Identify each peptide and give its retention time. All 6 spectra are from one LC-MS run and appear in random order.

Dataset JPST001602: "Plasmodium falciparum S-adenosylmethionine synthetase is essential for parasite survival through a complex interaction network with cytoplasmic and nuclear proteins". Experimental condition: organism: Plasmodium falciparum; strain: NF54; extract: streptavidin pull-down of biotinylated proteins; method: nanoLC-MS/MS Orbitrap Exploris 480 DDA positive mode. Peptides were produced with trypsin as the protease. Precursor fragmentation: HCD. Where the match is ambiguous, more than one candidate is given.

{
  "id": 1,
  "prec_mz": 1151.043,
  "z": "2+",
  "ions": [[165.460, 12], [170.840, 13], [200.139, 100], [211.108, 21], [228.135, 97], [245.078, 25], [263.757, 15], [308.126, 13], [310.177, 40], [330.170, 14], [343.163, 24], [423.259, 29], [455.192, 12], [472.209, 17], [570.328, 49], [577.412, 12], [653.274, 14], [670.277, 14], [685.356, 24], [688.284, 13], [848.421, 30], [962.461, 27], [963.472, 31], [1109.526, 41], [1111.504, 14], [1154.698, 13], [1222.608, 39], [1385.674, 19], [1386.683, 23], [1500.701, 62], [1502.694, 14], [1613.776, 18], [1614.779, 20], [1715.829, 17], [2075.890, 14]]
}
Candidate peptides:
1) NLDEDTLDYLFNYDFLYK | 99%
Identified fragments: [(200.139, "a2"), (228.135, "b2"), (1500.701, "y11"), (570.328, "y4"), (1109.526, "y8"), (310.177, "y2"), (1222.608, "y9"), (963.472, "y7 iso1"), (848.421, "y6"), (423.259, "y3"), (962.461, "y7"), (245.078, "int DE"), (685.356, "y5"), (343.163, "b3"), (1386.683, "y10 iso1"), (211.108, "b2-NH3"), (1614.779, "y12 iso1"), (1385.674, "y10"), (1613.776, "y12"), (472.209, "b4"), (670.277, "b6-H2O"), (688.284, "b6")]
Elution time: 46.6 minutes

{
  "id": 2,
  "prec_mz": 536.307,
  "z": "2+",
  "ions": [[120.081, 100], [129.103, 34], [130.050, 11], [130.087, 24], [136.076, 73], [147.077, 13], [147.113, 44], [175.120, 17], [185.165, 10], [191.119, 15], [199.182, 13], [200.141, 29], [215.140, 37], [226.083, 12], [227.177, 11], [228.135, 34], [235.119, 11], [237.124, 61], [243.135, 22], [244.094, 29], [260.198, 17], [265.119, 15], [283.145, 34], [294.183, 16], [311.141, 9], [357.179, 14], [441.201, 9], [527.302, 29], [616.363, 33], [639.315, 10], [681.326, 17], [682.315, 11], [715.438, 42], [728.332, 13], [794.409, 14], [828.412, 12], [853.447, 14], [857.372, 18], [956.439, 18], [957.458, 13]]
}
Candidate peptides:
1) QDIVNEIIK | 99%
Identified fragments: [(147.113, "y1"), (715.438, "y6"), (129.103, "y1-H2O"), (616.363, "y5"), (527.302, "parent-H2O++"), (244.094, "b2"), (130.087, "y1-NH3"), (260.198, "y2"), (681.326, "b6-H2O"), (794.409, "b7-H2O"), (357.179, "b3"), (226.083, "b2-H2O")]
Elution time: 30.5 minutes

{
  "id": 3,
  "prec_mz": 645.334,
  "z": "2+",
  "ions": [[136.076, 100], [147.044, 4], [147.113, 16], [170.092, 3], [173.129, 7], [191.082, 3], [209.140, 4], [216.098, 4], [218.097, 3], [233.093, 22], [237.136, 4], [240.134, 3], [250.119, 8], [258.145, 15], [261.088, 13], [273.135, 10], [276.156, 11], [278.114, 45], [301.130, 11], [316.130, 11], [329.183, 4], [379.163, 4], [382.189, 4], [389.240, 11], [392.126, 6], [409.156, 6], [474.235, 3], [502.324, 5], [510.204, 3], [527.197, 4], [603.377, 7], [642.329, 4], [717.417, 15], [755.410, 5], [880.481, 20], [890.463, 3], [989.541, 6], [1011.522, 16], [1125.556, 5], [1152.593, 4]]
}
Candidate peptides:
1) HYVLEIMEQK | 98%
Identified fragments: [(136.076, "Y immonium"), (147.113, "y1"), (258.145, "y2-NH3"), (301.130, "b2"), (273.135, "a2"), (989.541, "y8"), (1125.556, "b9-H2O"), (755.410, "b6"), (382.189, "b3-H2O"), (1152.593, "y9"), (642.329, "b5"), (890.463, "y7")]
Elution time: 28.1 minutes

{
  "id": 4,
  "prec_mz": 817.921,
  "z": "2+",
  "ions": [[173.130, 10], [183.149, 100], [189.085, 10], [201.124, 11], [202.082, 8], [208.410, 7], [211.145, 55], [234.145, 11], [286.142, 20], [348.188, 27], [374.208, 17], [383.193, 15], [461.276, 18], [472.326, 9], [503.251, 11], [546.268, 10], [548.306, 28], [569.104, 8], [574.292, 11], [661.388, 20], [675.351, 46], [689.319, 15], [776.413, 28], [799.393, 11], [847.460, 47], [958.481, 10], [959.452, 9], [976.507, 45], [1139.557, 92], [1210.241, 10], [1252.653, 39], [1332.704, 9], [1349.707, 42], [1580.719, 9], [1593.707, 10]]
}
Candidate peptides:
1) GDIPLYEADLSINSK | 99%
Identified fragments: [(183.149, "int IP-CO"), (1139.557, "y10"), (211.145, "int IP"), (847.460, "y8"), (675.351, "y12++"), (976.507, "y9"), (1349.707, "y12"), (1252.653, "y11"), (548.306, "y5"), (776.413, "y7"), (348.188, "y3"), (661.388, "y6"), (286.142, "b3"), (461.276, "y4"), (374.208, "int PLY"), (383.193, "b4"), (689.319, "int PLYEAD"), (574.292, "int PLYEA"), (201.124, "int LS"), (234.145, "y2"), (503.251, "int PLYE"), (173.130, "int LS-CO"), (958.481, "y9-H2O"), (959.452, "y9-NH3"), (202.082, "int NS")]
Elution time: 32.6 minutes

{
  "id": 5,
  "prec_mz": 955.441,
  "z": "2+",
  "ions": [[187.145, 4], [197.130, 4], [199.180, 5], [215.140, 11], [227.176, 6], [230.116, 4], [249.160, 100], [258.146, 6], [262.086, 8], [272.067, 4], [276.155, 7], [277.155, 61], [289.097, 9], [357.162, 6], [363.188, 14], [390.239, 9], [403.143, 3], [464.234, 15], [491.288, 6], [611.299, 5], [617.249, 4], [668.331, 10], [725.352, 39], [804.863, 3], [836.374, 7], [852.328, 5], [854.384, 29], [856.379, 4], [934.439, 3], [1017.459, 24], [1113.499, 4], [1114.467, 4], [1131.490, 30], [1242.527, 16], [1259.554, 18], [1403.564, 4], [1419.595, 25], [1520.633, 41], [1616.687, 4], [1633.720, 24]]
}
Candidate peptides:
1) YILTC[Carbamidomethyl]QNYEGGFTSEK | 99%
Identified fragments: [(249.160, "a2"), (277.155, "b2"), (1520.633, "y13"), (725.352, "y7"), (1131.490, "y10"), (854.384, "y8"), (1419.595, "y12"), (1633.720, "y14"), (1017.459, "y9"), (1259.554, "y11"), (1242.527, "b10"), (464.234, "y4"), (363.188, "y3"), (215.140, "int LT"), (668.331, "y6"), (390.239, "b3"), (289.097, "int C[Carbamidomethyl]Q"), (262.086, "int TC[Carbamidomethyl]"), (276.155, "y2"), (836.374, "y8-H2O"), (258.146, "y2-H2O"), (491.288, "b4"), (227.176, "int IL"), (199.180, "int IL-CO"), (611.299, "y5"), (1114.467, "y10-NH3"), (1616.687, "b14-H2O"), (187.145, "int LT-CO"), (1113.499, "y10-H2O"), (197.130, "int LT-H2O"), (403.143, "int C[Carbamidomethyl]QN")]
Elution time: 27.7 minutes

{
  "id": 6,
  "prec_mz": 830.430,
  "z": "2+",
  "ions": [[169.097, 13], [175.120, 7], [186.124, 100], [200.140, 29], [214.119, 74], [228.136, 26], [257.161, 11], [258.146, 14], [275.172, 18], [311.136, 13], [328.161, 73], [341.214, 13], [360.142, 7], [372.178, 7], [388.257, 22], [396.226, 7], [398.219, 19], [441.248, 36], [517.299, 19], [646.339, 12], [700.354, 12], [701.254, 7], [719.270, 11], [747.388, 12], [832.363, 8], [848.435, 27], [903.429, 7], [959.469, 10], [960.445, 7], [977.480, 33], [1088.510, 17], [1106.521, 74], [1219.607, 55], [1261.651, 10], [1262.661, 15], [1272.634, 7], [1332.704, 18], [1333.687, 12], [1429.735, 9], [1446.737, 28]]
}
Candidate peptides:
1) NVNLLEETTEEIQK | 99%
Identified fragments: [(186.124, "a2"), (1106.521, "y9"), (214.119, "b2"), (328.161, "b3"), (1219.607, "y10"), (441.248, "b4"), (977.480, "y8"), (200.140, "int NL-CO"), (1446.737, "y12"), (848.435, "y7"), (228.136, "int NL"), (388.257, "y3"), (517.299, "y4"), (275.172, "y2"), (1332.704, "y11"), (1088.510, "y9-H2O"), (258.146, "y2-NH3"), (311.136, "b3-NH3"), (747.388, "y6"), (646.339, "y5"), (257.161, "y2-H2O"), (959.469, "y8-H2O"), (372.178, "int LEE"), (360.142, "int EET"), (960.445, "y8-NH3")]
Elution time: 32.7 minutes